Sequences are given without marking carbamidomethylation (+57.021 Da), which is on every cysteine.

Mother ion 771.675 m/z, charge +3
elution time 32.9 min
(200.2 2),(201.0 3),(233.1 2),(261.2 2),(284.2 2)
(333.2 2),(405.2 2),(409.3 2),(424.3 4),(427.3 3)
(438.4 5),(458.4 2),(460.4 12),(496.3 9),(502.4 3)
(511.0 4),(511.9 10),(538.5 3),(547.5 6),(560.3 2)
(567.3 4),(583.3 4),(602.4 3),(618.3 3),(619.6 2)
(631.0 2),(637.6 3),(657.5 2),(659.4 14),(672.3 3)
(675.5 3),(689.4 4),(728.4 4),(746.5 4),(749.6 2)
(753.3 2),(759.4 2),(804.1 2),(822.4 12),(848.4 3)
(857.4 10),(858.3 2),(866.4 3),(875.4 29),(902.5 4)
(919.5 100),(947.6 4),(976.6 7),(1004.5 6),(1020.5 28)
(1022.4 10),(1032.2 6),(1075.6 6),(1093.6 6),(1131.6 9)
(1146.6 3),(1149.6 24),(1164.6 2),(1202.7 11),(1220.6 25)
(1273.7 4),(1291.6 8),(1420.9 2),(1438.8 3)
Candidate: unassigned

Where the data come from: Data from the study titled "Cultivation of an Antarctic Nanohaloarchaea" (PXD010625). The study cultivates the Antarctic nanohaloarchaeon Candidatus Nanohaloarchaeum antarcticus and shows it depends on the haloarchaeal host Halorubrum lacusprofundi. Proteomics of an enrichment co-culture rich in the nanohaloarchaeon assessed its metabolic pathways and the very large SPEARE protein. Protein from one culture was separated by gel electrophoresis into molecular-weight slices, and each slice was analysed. Recorded for this sample: run type: fraction series; organism: Candidatus Nanohaloarchaeum antarcticus with Halorubrum lacusprofundi (enrichment co-culture); material: cells (whole cell protein extract); extract: SDS-PAGE gel slice, in-gel trypsin digest; fraction: gel slice 175-315 kDa. Cleaved with trypsin. Measured on Orbitrap Fusion Lumos. The fragment scans are low resolution (about ±0.5 m/z).